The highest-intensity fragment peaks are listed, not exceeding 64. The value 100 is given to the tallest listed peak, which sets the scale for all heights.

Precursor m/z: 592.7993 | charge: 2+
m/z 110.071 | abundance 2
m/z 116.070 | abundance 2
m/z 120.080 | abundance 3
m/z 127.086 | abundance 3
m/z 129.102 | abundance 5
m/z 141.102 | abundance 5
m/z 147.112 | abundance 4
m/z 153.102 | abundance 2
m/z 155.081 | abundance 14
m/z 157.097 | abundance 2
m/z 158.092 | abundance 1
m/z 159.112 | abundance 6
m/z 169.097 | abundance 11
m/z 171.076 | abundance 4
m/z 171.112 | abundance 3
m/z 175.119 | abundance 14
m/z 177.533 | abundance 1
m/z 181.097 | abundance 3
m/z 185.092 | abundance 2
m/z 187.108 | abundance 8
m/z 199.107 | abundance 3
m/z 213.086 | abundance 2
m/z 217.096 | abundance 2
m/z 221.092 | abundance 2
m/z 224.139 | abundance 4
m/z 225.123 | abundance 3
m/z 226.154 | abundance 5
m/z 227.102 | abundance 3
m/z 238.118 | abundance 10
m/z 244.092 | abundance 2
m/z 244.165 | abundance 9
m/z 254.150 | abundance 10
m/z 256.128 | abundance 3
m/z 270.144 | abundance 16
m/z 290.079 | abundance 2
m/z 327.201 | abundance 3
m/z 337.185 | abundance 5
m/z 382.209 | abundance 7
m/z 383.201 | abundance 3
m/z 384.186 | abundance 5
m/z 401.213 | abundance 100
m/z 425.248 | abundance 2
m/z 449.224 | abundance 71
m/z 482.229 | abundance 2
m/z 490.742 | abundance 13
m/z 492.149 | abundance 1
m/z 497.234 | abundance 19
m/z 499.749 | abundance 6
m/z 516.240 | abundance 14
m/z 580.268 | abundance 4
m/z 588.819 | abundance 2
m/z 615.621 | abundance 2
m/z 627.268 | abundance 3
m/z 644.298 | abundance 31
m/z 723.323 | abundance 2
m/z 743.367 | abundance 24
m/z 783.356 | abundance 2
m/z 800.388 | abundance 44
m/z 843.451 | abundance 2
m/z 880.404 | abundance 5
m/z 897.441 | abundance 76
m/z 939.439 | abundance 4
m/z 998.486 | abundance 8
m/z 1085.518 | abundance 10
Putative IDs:
1) VSTPGVQDPER (secure)
Elemental formula: C49H81N15O19
Monoisotopic mass: 1183.5833 Da
Precursor error: +0.6 ppm
Explained intensity: 87%
From protein: WD repeat- and FYVE domain-containing protein 4 (WDFY4, Q6ZS81)
Position in protein: 531-541
Taxon: Homo sapiens
Stretches of unproven order: P9-E10
Interpreted peaks: 127.086 int(PG-28), 129.102 int(GV-28), 155.081 int(PG), 157.097 int(GV), 158.092 y1-17, 159.112 a2, 169.097 b2-18, 171.112 int(TP-28), 175.119 y1, 181.097 int(TP-18), 185.092 int(DP-28), 187.108 b2, 199.107 int(TP), 213.086 int(DP), 227.102 int(PE), 238.118 int(TPG-18), 244.092 int(QD), 254.150 int(PGV), 256.128 int(TPG), 270.144 b3-18, 382.209 int(PGVQ), 383.201 y3-18, 384.186 y3-17, 401.213 y3, 449.224 y8^2, 490.742 y9-18^2, 497.234 int(PGVQD), 499.749 y9^2, 516.240 y4, 627.268 y5-17, 644.298 y5, 743.367 y6, 783.356 y7-17, 800.388 y7, 897.441 y8, 998.486 y9, 1085.518 y10

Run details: The material is from Homo sapiens. Experimental condition: clinical group: histologically normal; time: adult; material: B cells; extract: basic reversed-phase peptide fractionation; method: basic reversed-phase fractionation, LTQ Orbitrap Elite; fraction: 15. Digestion: trypsin. The data were collected using HCD fragmentation.